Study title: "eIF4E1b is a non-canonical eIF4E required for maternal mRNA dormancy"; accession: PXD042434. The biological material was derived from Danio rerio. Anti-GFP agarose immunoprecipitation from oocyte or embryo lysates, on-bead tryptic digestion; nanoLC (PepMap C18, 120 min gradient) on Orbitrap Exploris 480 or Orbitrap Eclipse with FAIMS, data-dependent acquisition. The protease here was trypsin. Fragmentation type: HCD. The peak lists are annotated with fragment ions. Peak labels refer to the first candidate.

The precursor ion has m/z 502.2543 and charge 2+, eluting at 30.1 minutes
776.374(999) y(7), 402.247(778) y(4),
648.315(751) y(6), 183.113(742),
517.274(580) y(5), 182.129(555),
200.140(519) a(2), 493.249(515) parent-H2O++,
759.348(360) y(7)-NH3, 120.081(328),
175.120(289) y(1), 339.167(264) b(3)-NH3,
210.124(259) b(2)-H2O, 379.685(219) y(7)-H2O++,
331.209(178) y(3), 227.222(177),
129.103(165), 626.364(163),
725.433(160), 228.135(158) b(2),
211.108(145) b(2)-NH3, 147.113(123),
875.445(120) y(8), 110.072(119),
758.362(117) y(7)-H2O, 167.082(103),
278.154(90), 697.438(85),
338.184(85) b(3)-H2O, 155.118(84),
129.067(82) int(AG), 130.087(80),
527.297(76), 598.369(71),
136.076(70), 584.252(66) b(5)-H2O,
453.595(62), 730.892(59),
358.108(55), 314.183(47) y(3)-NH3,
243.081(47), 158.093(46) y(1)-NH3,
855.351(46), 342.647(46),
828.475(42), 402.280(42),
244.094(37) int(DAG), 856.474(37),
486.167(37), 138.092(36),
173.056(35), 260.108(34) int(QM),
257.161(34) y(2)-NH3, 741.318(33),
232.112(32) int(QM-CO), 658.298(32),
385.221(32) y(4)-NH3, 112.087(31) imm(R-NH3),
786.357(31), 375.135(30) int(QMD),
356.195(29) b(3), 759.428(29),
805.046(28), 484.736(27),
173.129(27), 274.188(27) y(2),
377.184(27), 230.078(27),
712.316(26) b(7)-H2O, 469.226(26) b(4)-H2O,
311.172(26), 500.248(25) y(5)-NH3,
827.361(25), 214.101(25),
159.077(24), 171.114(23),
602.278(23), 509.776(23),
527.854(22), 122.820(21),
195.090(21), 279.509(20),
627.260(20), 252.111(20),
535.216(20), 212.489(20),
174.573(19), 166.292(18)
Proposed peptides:
* QVQMDAGVR, 0.99
Intensity explained: 61%
Cleavages seen: 8 of 8
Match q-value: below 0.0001
Species: Danio rerio
Observed mass: 1002.494 Da
Residues whose order the peaks leave open: none